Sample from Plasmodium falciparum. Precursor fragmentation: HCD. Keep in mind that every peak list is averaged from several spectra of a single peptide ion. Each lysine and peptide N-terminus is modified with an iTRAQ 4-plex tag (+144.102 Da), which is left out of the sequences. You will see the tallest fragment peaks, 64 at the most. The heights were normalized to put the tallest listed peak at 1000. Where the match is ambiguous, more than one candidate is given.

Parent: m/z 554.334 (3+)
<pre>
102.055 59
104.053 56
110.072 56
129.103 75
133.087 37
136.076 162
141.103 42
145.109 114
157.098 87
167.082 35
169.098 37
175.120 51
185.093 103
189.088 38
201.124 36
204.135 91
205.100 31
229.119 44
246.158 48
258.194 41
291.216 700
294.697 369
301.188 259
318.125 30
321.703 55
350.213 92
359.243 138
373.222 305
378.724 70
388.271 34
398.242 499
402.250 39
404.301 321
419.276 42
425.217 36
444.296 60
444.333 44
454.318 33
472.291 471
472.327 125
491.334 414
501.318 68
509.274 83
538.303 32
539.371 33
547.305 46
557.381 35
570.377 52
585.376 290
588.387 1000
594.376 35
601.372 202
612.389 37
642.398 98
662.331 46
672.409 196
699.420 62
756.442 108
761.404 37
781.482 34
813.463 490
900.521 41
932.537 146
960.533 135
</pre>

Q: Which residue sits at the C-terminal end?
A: Lysine, symbol K.

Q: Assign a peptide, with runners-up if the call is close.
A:
  IDVIGGGGFIPSIK	almost certain, 99%

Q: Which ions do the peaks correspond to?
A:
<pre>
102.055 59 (?)
104.053 56 (?)
110.072 56 (?)
129.103 75 (?)
133.087 37 (?)
136.076 162 (?)
141.103 42 (?)
145.109 114 (whole tag)
157.098 87 (PS-CO internal)
167.082 35 (PS-H2O internal)
169.098 37 (?)
175.120 51 (?)
185.093 103 (PS internal)
189.088 38 (?)
201.124 36 (SI internal)
204.135 91 (?)
205.100 31 (GF internal)
229.119 44 (?)
246.158 48 (?)
258.194 41 (b1)
291.216 700 (y1)
294.697 369 (y4(2+))
301.188 259 (?)
318.125 30 (?)
321.703 55 (?)
350.213 92 (?)
359.243 138 (?)
373.222 305 (b2)
378.724 70 (?)
388.271 34 (?)
398.242 499 (?)
402.250 39 (?)
404.301 321 (y2)
419.276 42 (?)
425.217 36 (?)
444.296 60 (a3)
444.333 44 (?)
454.318 33 (?)
472.291 471 (b3)
472.327 125 (?)
491.334 414 (y3)
501.318 68 (?)
509.274 83 (?)
538.303 32 (?)
539.371 33 (?)
547.305 46 (?)
557.381 35 (a4)
570.377 52 (y4-H2O)
585.376 290 (b4)
588.387 1000 (y4)
594.376 35 (?)
601.372 202 (?)
612.389 37 (?)
642.398 98 (b5)
662.331 46 (?)
672.409 196 (?)
699.420 62 (b6)
756.442 108 (b7)
761.404 37 (?)
781.482 34 (?)
813.463 490 (b8)
900.521 41 (?)
932.537 146 (a9)
960.533 135 (b9)
</pre>

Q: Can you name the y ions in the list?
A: y1, y2, y3 and y4.

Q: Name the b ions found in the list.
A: b1, b2, b3, b4, b5, b6, b7, b8 and b9.

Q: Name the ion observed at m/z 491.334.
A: The peak at m/z 491.334 is y3: the last 3 residues (SIK), charge 1+.